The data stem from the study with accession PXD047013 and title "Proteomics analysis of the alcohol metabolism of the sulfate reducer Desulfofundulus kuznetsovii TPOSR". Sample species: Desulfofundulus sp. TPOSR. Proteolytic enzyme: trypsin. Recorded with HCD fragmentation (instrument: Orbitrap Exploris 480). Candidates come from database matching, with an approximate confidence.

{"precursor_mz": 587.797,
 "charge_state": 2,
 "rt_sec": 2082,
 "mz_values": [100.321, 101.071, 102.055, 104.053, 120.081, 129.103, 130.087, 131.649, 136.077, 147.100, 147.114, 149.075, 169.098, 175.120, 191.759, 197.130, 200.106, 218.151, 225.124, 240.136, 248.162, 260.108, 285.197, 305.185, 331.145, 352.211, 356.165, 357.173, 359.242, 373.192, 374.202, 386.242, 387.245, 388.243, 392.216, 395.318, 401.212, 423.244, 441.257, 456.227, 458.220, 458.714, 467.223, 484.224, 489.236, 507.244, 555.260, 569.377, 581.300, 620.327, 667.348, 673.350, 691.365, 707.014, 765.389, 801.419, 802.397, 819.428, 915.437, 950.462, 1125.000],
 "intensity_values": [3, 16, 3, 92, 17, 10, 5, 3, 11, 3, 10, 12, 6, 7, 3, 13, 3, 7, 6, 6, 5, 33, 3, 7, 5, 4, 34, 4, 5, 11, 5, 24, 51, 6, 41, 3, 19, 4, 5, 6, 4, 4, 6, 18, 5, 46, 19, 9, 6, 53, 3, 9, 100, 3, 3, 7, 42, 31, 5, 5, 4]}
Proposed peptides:
1. (pyro)-QLMQALDSGTK (confident)
Modifications: cyclisation to pyroglutamate on the N-terminus
Calculated monoisotopic mass: 1173.5700 Da
Explained intensity: 74%
Cleavages seen: 9 of 10
Labelled peaks: [(147.114, "y1"), (248.162, "y2"), (305.185, "y3"), (392.216, "y4"), (507.244, "y5"), (620.327, "y6"), (691.365, "y7"), (819.428, "y8"), (950.462, "y9"), (225.124, "b2"), (356.165, "b3"), (484.224, "b4"), (555.260, "b5"), (129.103, "y1-H2O"), (130.087, "y1-NH3"), (374.202, "y4-H2O"), (489.236, "y5-H2O"), (673.350, "y7-H2O"), (801.419, "y8-H2O"), (802.397, "y8-NH3"), (401.212, "y8-H2O++"), (467.223, "y9-NH3++"), (197.130, "a2"), (456.227, "a4"), (200.106, "int. QA"), (260.108, "int. MQ"), (331.145, "int. MQA"), (373.192, "int. LMQ"), (101.071, "imm(Q)"), (104.053, "imm(M)")]